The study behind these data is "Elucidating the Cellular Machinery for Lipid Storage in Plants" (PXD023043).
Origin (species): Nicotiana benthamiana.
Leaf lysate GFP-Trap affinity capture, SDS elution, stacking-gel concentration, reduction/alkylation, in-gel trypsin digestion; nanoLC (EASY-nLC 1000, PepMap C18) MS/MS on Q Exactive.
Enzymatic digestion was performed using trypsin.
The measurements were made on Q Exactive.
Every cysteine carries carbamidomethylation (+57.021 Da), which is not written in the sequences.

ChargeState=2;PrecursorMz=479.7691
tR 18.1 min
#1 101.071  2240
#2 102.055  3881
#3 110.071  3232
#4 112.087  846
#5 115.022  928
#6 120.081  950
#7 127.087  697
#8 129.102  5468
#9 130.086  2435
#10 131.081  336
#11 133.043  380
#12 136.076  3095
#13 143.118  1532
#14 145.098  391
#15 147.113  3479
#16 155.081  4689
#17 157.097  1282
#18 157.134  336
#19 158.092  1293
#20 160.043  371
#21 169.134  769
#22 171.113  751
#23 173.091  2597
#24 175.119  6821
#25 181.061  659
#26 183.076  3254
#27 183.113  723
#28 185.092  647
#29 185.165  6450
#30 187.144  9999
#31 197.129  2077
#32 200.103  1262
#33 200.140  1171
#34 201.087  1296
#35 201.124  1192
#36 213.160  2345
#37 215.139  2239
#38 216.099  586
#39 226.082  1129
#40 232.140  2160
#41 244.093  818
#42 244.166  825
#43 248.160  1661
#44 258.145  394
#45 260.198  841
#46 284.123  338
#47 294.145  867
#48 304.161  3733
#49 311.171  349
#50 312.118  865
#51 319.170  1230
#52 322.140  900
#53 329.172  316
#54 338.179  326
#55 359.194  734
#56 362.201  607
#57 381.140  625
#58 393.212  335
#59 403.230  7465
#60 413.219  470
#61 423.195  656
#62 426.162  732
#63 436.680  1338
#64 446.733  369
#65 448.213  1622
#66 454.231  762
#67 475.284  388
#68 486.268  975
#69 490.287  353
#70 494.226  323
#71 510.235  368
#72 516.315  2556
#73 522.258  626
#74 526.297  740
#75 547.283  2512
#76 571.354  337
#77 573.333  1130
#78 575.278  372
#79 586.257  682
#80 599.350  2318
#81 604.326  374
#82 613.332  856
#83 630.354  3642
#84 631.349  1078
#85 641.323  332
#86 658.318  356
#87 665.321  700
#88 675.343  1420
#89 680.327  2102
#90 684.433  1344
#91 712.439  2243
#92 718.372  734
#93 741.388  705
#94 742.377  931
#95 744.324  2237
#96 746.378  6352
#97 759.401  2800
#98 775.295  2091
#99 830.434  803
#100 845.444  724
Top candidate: LVAQVESGR
Posterior probability: 0.99
Molecular formula: C40H71N13O14
Calculated mass: 957.5243 Da
Matched intensity: 26%
Cleavages seen: 8 of 8
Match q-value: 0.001
Peak labels: 101.071: imm(Q) | 102.055: imm(E) | 112.087: imm(R-17) | 158.092: y(1)-17 | 175.119: y(1) | 185.165: a(2) | 213.160: b(2) | 216.099: y(4)-17^2+ | 232.140: y(2) | 319.170: y(3) | 329.172: y(6)-18^2+ | 338.179: y(6)^2+ | 448.213: y(4) | 547.283: y(5) | 658.318: y(6)-17 | 675.343: y(6) | 746.378: y(7) | 845.444: y(8)